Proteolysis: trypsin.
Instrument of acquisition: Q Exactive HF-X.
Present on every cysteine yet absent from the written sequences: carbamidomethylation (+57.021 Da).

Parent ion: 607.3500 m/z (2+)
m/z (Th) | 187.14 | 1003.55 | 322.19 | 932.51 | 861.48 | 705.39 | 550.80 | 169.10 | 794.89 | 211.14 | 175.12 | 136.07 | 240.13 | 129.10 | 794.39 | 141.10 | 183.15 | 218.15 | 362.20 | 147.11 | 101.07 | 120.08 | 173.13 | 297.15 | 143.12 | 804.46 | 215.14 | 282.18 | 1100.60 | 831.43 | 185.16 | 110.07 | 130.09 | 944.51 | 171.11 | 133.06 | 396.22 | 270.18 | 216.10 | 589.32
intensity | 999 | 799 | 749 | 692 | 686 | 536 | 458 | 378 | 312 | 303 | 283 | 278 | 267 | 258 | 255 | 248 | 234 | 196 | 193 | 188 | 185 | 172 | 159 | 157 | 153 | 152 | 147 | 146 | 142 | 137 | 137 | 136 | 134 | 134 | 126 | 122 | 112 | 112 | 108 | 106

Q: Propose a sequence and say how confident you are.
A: LPAAGVSLQTTR (confidence 99%)

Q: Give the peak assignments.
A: 101.07 = immonium Q, 175.12 = y1, 183.15 = a2, 211.14 = b2, 240.13 = int. PAA, 282.18 = b3, 297.15 = int. PAAG, 396.22 = int. PAAGV, 550.80 = y11²⁺, 705.39 = y6, 804.46 = y7, 861.48 = y8, 932.51 = y9, 1003.55 = y10, 1100.60 = y11